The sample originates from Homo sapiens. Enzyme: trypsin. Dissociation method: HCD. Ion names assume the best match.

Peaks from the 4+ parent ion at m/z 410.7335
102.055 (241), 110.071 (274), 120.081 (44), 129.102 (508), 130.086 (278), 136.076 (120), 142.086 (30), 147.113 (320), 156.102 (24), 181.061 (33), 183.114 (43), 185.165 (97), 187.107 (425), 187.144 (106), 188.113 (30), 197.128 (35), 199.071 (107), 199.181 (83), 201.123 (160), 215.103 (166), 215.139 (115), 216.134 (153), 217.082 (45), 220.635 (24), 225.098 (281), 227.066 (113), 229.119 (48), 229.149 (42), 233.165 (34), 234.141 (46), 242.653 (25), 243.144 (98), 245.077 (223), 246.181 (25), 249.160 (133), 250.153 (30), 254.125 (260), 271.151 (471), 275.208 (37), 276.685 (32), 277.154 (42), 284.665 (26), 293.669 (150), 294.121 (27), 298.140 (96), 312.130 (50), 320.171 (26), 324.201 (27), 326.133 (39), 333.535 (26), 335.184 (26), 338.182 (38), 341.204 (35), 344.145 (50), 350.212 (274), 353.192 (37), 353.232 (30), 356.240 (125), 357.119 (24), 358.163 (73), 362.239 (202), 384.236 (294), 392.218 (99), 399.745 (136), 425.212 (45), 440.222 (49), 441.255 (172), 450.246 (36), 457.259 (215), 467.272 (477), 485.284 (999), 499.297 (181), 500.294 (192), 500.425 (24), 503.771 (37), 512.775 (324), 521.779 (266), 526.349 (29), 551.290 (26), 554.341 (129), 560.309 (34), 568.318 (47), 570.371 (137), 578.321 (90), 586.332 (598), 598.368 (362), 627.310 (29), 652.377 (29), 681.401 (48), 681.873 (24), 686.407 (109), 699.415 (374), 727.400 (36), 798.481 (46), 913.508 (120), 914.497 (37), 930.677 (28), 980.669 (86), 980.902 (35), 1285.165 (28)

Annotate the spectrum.
147.113 (y1), 275.208 (y2), 362.239 (y3), 499.297 (y4), 250.153 (y4^2+), 586.332 (y5), 293.669 (y5^2+), 699.415 (y6), 350.212 (y6^2+), 798.481 (y7), 399.745 (y7^2+), 913.508 (y8), 457.259 (y8^2+), 521.779 (y9^2+), 578.321 (y10^2+), 271.151 (b2), 384.236 (b3), 485.284 (b4), 243.144 (b4^2+), 598.368 (b5), 129.102 (y1-H2O), 130.086 (y1-NH3), 568.318 (y5-H2O), 284.665 (y5-H2O^2+), 681.401 (y6-H2O), 341.204 (y6-H2O^2+), 512.775 (y9-H2O^2+), 254.125 (b2-NH3), 467.272 (b4-H2O), 234.141 (b4-H2O^2+), 356.240 (a3), 570.371 (a5), 183.114 (IS-H2O internal), 187.107 (DV-CO internal), 187.144 (IT-CO internal), 197.128 (IT-H2O internal), 201.123 (IS internal), 215.103 (DV internal), 215.139 (IT internal), 216.134 (SK internal), 217.082 (ED-CO internal), 225.098 (SH internal), 227.066 (ED-H2O internal), 245.077 (ED internal), 294.121 (SHS-H2O internal), 312.130 (SHS internal), 320.171 (ISH-H2O internal), 326.133 (EDV-H2O internal), 335.184 (HSK-H2O internal), 338.182 (ISH internal), 344.145 (EDV internal), 353.192 (HSK internal), 358.163 (LED internal), 425.212 (ISHS internal), 440.222 (SHSK internal), 102.055 (imm E), 110.071 (imm H)

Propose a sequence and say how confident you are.
NRITLEDVISHSKK (almost certain, 99%)

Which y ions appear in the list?
y1, y2, y3, y4, y5, y6, y7, y8, y9 and y10.